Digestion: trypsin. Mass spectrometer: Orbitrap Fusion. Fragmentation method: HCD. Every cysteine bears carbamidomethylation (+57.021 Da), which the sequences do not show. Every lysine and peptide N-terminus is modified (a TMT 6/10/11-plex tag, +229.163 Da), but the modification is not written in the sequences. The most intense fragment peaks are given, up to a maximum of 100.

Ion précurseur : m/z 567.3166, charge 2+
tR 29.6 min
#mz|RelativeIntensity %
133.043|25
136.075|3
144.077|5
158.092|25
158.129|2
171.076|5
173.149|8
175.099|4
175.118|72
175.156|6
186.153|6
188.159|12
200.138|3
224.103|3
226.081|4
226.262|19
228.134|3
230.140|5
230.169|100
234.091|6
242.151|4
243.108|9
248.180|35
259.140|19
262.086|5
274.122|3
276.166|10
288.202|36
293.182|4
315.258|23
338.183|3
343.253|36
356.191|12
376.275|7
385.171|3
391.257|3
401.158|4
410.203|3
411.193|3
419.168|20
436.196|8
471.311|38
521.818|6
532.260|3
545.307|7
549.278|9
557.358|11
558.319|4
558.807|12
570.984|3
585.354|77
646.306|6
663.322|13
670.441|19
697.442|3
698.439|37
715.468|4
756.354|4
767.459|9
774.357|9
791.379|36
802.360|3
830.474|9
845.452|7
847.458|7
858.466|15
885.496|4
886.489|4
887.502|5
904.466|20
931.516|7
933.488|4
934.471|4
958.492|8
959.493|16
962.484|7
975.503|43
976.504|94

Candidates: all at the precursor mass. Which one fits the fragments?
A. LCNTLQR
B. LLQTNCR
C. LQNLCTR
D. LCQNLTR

Answer: C (LQNLCTR).

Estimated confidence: high, 99%
Marked peaks: 175.118 y1 +R | 276.166 y2 +T | 436.196 y3 +C | 549.278 y4 +L | 663.322 y5 +N | 791.379 y6 +Q | 343.253 b1 +L | 471.311 b2 +Q | 585.354 b3 +N | 698.439 b4 +L | 858.466 b5 +C | 158.092 y1-NH3 | 259.140 y2-NH3 | 419.168 y3-NH3 | 774.357 y6-NH3 | 315.258 a1 | 557.358 a3 | 670.441 a4 | 830.474 a5 | 558.807 precursor-NH3++ | 200.138 int. NL-CO | 228.134 int. NL | 234.091 int. CT-CO | 243.108 int. QN | 262.086 int. CT | 274.122 int. LC | 356.191 int. QNL | 133.043 imm. C(cam) | 230.169 cleaved tag